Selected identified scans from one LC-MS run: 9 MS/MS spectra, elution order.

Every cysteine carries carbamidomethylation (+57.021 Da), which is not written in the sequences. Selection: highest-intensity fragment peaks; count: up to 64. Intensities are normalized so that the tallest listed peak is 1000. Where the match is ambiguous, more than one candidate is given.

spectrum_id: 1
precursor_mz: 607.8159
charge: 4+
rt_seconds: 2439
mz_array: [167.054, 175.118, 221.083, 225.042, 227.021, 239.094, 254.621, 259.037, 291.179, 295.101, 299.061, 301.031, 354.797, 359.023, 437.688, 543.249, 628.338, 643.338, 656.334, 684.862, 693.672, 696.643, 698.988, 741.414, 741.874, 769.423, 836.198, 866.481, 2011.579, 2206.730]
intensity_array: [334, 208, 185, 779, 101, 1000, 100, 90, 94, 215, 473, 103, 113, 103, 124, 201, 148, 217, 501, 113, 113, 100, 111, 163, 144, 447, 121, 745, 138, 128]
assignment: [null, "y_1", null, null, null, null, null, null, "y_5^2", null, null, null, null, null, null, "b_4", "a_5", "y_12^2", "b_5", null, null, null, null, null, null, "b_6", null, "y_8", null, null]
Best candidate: RQEELLLNM(ox)GPQHPSTHGVLR
ID confidence: 90%
Theoretical neutral mass: 2427.2441 Da
Precursor mass error: -4.0 ppm
Matched intensity: 35%
From protein: NADH-quinone oxidoreductase, subunits C and D (nuoCD, A0A0K2G8R0)
Organism: Nitrospira moscoviensis

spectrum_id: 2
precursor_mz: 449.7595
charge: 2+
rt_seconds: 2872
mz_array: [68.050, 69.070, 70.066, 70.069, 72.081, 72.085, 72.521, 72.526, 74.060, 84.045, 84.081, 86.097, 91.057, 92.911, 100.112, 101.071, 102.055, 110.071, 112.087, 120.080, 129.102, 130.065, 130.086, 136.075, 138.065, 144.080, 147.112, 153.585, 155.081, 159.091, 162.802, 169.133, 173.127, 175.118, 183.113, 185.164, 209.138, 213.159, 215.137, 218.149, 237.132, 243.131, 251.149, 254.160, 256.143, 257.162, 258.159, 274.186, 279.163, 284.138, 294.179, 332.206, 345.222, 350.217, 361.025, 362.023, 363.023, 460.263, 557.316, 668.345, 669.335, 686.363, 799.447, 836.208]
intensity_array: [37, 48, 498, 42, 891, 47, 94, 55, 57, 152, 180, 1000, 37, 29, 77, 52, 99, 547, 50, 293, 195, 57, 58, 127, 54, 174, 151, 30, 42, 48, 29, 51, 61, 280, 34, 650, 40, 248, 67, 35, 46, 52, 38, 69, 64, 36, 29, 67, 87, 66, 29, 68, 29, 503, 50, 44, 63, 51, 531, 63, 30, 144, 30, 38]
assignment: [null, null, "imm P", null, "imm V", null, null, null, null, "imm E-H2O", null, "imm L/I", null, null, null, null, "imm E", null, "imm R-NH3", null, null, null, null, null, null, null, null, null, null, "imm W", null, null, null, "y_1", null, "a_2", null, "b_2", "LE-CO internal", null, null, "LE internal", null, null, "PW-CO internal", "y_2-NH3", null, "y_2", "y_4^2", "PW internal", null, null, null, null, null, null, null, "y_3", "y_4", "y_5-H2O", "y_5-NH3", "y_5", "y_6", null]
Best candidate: VLEPWVR
ID confidence: 99%
Theoretical neutral mass: 897.5072 Da
Precursor mass error: -3.1 ppm
Matched intensity: 58%
From protein: Fe-S oxidoreductase (NITMOv2_3017, A0A0K2GEP5)
Organism: Nitrospira moscoviensis

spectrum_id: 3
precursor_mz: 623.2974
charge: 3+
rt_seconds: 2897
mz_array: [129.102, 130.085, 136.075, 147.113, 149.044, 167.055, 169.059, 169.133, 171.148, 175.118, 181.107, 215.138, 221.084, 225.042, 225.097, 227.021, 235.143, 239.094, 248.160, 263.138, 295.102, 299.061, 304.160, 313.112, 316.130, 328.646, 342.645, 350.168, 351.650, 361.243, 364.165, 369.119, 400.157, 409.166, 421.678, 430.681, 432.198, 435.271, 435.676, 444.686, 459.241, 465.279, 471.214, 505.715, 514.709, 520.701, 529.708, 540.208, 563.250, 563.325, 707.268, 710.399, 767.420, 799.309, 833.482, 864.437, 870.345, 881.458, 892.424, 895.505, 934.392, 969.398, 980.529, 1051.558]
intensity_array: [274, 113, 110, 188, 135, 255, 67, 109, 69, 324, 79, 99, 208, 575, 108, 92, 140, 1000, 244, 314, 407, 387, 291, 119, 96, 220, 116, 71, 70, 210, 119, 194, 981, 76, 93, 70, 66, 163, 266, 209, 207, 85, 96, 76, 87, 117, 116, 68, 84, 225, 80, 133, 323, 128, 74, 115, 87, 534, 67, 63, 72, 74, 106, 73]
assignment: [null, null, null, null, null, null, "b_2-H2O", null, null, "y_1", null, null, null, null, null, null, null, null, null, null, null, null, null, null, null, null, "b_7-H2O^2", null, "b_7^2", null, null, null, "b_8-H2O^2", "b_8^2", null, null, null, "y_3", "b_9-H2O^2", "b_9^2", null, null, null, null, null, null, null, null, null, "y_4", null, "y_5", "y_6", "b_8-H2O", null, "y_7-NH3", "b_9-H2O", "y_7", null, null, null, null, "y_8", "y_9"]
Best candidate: EGPGHSHDAVNGFQFLR
ID confidence: 99%
Theoretical neutral mass: 1866.8761 Da
Precursor mass error: -3.1 ppm
Matched intensity: 34%
From protein: S-transferase (yqjG, A0A0K2GH94)
Organism: Nitrospira moscoviensis

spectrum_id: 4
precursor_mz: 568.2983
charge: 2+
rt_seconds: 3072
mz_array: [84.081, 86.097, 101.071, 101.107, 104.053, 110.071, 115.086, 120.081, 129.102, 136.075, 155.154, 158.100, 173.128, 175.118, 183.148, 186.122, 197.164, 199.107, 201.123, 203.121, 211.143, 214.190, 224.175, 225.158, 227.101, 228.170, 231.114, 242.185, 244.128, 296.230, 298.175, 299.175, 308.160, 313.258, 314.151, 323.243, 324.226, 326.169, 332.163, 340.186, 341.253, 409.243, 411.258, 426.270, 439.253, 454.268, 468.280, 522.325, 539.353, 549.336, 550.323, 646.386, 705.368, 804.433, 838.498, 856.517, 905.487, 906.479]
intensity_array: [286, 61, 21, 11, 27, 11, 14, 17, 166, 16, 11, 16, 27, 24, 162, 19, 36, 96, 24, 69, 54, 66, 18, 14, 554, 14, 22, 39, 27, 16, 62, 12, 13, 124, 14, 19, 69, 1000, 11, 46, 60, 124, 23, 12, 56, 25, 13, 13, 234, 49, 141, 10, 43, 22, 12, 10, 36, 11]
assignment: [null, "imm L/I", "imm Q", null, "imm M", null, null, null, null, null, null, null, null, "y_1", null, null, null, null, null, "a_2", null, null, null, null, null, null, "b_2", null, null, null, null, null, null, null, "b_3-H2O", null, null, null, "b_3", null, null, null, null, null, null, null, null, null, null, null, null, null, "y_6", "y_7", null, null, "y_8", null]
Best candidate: MVTVGQIMTR
ID confidence: 90%
Theoretical neutral mass: 1134.5889 Da
Precursor mass error: -6.1 ppm
Matched intensity: 8%
From protein: CBS domain-containing protein (NITMOv2_2121, A0A0K2GC63)
Organism: Nitrospira moscoviensis

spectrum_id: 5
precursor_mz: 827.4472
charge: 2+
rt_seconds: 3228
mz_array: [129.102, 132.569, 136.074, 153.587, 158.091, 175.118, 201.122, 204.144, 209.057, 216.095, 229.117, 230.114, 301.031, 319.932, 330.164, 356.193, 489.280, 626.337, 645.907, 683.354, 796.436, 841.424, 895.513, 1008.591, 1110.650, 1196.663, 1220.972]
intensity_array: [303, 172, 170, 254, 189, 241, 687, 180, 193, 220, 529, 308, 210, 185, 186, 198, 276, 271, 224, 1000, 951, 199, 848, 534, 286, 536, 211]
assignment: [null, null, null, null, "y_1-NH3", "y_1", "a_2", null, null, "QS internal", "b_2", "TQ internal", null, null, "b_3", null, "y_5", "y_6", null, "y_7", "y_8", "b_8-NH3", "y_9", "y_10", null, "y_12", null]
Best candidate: DLTQSTIVLGHGGISR
ID confidence: 99%
Theoretical neutral mass: 1652.8846 Da
Precursor mass error: -2.9 ppm
Matched intensity: 73%
From protein: Putative Zn-dependent peptidase, M16 family (NITMOv2_4177, A0A0K2GIW3)
Organism: Nitrospira moscoviensis

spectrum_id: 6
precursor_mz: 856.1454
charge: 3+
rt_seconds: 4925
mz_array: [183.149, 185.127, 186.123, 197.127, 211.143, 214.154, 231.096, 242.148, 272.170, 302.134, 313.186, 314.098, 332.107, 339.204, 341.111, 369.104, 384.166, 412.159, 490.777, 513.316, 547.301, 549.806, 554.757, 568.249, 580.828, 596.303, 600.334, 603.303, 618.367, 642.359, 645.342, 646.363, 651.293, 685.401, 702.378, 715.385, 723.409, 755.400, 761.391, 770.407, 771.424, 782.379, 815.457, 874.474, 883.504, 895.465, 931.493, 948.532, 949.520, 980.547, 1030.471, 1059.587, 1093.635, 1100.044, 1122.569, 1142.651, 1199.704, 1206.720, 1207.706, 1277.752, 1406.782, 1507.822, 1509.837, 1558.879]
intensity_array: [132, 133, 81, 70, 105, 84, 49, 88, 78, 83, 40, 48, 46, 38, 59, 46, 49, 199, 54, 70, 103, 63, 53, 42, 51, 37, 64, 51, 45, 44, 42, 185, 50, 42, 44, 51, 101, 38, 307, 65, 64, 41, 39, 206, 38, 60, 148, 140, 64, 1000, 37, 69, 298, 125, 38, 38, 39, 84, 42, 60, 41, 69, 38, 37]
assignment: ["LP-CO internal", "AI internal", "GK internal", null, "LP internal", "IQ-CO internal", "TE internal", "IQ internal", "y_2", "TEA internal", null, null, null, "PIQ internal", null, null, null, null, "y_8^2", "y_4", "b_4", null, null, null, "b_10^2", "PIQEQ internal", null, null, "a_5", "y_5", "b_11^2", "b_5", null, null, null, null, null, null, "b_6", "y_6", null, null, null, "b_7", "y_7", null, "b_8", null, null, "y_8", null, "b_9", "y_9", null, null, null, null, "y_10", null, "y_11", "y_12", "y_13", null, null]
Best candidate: RNYLVDLGKTEAILPIQEQIPR
ID confidence: 99%
Theoretical neutral mass: 2565.4279 Da
Precursor mass error: -5.3 ppm
Matched intensity: 66%
From protein: Transcription termination/antitermination protein NusA (nusA, A0A0K2GIS2)
Organism: Nitrospira moscoviensis

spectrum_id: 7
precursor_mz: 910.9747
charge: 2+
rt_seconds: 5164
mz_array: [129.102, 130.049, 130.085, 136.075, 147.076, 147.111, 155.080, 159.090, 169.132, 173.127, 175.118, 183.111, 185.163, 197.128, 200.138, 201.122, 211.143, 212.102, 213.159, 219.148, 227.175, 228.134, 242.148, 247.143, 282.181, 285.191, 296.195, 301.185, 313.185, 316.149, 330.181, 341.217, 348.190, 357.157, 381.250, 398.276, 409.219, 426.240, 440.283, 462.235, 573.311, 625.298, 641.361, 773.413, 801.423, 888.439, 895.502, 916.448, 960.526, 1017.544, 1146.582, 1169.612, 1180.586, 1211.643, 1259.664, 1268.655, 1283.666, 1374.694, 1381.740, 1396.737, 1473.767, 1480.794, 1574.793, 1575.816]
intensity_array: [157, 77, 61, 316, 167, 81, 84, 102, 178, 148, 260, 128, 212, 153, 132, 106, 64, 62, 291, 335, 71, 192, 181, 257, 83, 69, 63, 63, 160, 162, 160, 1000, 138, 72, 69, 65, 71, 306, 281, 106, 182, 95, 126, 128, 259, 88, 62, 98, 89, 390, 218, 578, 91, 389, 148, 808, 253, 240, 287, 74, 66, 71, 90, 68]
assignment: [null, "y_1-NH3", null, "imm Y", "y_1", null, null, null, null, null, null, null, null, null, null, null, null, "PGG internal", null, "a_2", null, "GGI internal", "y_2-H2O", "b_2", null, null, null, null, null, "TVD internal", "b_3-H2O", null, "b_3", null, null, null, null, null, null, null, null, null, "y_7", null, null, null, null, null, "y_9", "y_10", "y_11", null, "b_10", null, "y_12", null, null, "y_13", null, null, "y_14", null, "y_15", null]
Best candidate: FVTVDLEGYRPGGIGLQ
ID confidence: 99%
Theoretical neutral mass: 1819.9468 Da
Precursor mass error: -6.6 ppm
Matched intensity: 30%
From protein: Asparagine synthetase domain-containing protein (NITMOv2_4178, A0A0K2GHW5)
Organism: Nitrospira moscoviensis
Likely also present: VIQVIGPVVDVEFPPGR/2 at m/z 911.01, with y_1 175.12, b_2 213.16, b_3 341.22, b_4 440.28, y_5 573.31, y_7 801.42, y_8 916.45, y_11 1211.64, y_12 1268.66, y_13 1381.74

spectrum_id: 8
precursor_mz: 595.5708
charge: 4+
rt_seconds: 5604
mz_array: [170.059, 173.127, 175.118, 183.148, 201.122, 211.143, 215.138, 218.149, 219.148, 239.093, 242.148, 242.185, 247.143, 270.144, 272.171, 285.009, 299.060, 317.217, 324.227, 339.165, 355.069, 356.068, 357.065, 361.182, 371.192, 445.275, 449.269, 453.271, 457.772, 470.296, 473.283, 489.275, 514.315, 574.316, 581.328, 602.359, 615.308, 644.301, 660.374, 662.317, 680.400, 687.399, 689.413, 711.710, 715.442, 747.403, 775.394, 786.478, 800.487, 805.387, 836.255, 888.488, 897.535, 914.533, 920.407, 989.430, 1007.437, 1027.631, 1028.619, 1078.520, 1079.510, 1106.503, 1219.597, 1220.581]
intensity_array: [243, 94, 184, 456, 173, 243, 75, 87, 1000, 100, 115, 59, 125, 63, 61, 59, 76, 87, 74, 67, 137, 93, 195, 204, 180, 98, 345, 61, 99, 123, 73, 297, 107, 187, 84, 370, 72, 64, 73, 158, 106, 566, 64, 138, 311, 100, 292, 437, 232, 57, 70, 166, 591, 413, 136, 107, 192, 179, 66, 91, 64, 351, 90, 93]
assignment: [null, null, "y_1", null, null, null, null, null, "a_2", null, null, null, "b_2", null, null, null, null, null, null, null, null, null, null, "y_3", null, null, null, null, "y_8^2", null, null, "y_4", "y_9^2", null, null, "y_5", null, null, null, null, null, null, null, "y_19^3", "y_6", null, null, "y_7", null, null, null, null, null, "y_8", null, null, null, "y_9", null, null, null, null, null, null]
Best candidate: FVGYDRLEADSVLQAILKGER
ID confidence: 90%
Theoretical neutral mass: 2378.2594 Da
Precursor mass error: -2.2 ppm
Matched intensity: 34%
From protein: Alanine--tRNA ligase (alaS, A0A0K2GD80)
Organism: Nitrospira moscoviensis
Likely also present: ISSMKDLLPILEQVAK/3 at m/z 595.68, with b_2 201.12, y_2 218.15, y_3 317.22, y_4 445.28, y_5 574.32, b_6 662.32, y_6 687.40, b_7 775.39, y_7 800.49, y_8 897.54

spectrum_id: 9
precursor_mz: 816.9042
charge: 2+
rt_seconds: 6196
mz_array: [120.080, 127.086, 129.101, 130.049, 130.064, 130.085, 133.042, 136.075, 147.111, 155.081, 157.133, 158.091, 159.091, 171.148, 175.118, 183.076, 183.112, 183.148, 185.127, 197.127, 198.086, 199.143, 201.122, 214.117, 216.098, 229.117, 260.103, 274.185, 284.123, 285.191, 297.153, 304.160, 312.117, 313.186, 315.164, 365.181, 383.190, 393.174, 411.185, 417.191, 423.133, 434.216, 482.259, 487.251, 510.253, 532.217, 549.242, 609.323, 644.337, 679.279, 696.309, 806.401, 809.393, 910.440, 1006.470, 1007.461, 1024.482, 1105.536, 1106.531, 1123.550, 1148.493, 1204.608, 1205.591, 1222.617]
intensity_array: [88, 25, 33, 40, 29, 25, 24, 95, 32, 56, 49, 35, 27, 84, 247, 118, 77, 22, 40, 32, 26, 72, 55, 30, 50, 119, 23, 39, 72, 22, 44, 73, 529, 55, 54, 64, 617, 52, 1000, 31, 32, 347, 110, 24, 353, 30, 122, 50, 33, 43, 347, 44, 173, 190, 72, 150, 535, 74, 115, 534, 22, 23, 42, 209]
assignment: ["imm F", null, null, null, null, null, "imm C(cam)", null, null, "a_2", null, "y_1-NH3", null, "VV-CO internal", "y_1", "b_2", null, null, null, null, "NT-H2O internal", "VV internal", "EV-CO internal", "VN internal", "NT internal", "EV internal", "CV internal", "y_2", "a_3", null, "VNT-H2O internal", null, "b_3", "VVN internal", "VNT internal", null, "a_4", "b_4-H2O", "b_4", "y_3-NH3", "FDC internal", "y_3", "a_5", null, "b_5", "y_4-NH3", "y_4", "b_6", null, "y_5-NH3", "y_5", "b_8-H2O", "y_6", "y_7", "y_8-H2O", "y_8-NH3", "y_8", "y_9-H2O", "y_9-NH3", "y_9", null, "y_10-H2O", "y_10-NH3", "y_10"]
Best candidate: (pyro)-QAEVVVNTIFDCVR
ID confidence: 99%
Theoretical neutral mass: 1631.7977 Da
Precursor mass error: -2.4 ppm
Matched intensity: 90%
From protein: Integration host factor (IHF), DNA-binding protein, beta subunit (ihfB, A0A0K2G866)
Organism: Nitrospira moscoviensis

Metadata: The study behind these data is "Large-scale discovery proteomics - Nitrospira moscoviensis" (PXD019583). Source organism: Nitrospira moscoviensis. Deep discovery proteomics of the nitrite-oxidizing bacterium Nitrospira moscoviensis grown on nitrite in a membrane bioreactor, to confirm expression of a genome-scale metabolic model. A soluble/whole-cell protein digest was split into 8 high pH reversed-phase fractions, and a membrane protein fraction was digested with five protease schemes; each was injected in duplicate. Recorded for this sample: run type: fraction series; strain: M-1; genome: NZ_CP011801.1; material: cells; medium: NOB mineral salts medium with nitrite; setting: membrane bioreactor, steady state; extract: soluble protein fraction, high pH reversed-phase fractionated; fraction: high pH fraction 6. The proteins had been digested by trypsin. Mass spectrometer used: Q Exactive.